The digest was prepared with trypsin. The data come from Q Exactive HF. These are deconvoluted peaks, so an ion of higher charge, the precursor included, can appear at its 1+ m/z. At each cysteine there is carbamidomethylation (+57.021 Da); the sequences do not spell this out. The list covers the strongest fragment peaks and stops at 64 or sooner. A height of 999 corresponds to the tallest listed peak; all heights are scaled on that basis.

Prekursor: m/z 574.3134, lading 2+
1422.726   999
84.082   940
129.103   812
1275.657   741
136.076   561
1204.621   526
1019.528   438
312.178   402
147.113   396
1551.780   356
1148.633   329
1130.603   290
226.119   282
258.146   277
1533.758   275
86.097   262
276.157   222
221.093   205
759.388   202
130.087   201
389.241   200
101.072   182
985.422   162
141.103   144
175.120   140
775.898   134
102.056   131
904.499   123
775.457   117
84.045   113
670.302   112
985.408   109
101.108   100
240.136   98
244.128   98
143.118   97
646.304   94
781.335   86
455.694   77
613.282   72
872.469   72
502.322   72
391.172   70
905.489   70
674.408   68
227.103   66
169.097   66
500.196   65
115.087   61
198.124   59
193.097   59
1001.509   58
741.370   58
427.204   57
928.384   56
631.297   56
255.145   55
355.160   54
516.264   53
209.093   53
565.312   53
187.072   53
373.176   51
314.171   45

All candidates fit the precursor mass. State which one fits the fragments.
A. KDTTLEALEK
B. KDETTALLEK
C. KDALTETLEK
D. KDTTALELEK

Answer: B

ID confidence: high, 99%
Identified fragments: {"y1": 147.113, "y2": 276.157, "y3": 389.241, "y4": 502.322, "y6": 674.408, "y7": 775.457, "y8": 904.499, "y9": 1019.528, "b2": 244.128, "b3": 373.176, "b6": 646.304, "b7": 759.388, "b8": 872.469, "b9": 1001.509, "y1-H2O": 129.103, "y1-NH3": 130.087, "y2-H2O": 258.146, "b2-H2O": 226.119, "b2-NH3": 227.103, "b3-H2O": 355.160, "b7-H2O": 741.370, "a1": 101.108, "p-H2O^2": 565.312, "immonium E-H2O": 84.045, "immonium K-NH3": 84.082, "immonium L/I": 86.097, "immonium E": 102.056}